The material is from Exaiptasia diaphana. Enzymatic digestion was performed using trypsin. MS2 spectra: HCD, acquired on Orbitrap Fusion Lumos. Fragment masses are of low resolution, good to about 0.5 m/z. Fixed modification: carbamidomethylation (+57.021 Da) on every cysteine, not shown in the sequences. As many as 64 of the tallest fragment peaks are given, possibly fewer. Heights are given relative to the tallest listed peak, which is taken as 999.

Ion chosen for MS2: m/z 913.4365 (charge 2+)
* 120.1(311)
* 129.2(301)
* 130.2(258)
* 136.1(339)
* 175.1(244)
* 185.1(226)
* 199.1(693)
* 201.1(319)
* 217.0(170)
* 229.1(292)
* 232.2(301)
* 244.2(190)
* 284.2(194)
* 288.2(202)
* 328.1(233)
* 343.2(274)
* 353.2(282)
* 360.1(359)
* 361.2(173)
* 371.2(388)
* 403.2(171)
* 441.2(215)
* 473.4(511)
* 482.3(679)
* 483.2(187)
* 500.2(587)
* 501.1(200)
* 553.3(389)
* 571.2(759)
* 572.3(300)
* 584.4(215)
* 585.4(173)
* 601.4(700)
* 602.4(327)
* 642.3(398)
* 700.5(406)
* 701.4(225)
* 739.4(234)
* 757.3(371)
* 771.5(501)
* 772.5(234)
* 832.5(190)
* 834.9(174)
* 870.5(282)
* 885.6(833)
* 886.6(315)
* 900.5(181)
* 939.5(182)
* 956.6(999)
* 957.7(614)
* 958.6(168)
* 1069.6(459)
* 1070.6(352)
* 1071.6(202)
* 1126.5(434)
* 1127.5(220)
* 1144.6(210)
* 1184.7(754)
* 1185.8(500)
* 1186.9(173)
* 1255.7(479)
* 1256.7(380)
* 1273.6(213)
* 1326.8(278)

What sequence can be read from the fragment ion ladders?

With m/z 913.4365 and charge 2+, the precursor has a neutral mass of 1824.858 Da.

The y ladder begins at 19.018 (water plus a proton) and is read from the C-terminus:
y1 175.1: +156.1 = R
y2 232.2: +57.1 = G
y3 360.1: +127.9 = K/Q
y4 473.4: +113.3 = L/I
y5 601.4: +128.0 = K/Q
y6 700.5: +99.1 = V
y7 771.5: +71.0 = A
y8 885.6: +114.1 = N
y9 956.6: +71.0 = A
y10 1069.6: +113.0 = L/I
y11 1184.7: +115.1 = D
y12 1255.7: +71.0 = A
y13 1326.8: +71.1 = A
Intact peptide (MH+) less the final y ion: 499.1 = a gap of unknown composition

With a proton (1.007) as the starting point, the b ladder from the N-terminus reads:
b ion 284.2: +283.2 = possibly P + W
b ion 371.2: +87.0 = S
b ion 500.2: +129.0 = E
b ion 571.2: +71.0 = A
b ion 642.3: +71.1 = A
b ion 757.3: +115.0 = D
b ion 870.5: +113.2 = L/I
b ion 1126.5: +256.0 = perhaps K/Q + K/Q

Result: [283.2]SEAADLANAV(K/Q)L(K/Q)GR, incomplete where a mass is shown. Any L could be I.

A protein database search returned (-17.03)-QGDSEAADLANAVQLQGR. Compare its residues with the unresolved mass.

(-17.03)-QGD accounts for the 283.2 gap (calc. 283.080).
Total: 1824.860 Da calculated, 1824.858 Da from the precursor.

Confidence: 99%
Labelled peaks: 175.1 [y1], 232.2 [y2], 284.2 [b3], 343.2 [y3-NH3 or a4], 353.2 [b4-H2O], 360.1 [y3], 371.2 [b4], 473.4 [y4], 482.3 [b5-H2O], 500.2 [b5], 501.1 [b5 M+1], 553.3 [b6-H2O], 571.2 [b6], 572.3 [b6 M+1], 584.4 [y5-NH3], 601.4 [y5], 602.4 [y5 M+1], 642.3 [b7], 700.5 [y6], 701.4 [y6 M+1], 739.4 [b8-H2O], 757.3 [b8], 771.5 [y7], 772.5 [y7 M+1], 870.5 [b9], 885.6 [y8], 886.6 [y8 M+1], 939.5 [y9-NH3], 956.6 [y9], 957.7 [y9 M+1], 1069.6 [y10], 1070.6 [y10 M+1], 1126.5 [b12], 1127.5 [b12 M+1], 1184.7 [y11], 1185.8 [y11 M+1], 1255.7 [y12], 1256.7 [y12 M+1], 1326.8 [y13]